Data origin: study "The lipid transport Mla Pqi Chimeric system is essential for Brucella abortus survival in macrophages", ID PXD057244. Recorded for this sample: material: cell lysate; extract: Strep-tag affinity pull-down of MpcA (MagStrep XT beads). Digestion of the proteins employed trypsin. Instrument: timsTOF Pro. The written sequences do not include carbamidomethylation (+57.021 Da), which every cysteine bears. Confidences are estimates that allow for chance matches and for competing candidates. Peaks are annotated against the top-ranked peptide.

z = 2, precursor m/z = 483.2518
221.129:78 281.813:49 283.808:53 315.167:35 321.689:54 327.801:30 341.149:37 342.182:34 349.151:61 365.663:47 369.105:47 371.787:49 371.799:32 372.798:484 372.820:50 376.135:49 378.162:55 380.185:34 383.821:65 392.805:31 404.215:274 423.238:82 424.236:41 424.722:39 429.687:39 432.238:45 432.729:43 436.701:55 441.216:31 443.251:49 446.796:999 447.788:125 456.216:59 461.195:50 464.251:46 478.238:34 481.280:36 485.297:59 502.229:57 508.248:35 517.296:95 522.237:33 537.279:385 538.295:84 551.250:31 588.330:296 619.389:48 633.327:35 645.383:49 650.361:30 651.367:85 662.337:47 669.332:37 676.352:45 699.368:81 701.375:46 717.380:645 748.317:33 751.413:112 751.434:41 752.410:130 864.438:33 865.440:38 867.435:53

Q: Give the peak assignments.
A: 404.215 = y4, 517.296 = y5, 588.330 = y6, 717.380 = y7, 864.438 = y8, 432.729 = y8++, 378.162 = b3, 699.368 = y7-H2O, 221.129 = a2

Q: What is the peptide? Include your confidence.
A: {"TFEALEGAK": "near certain"}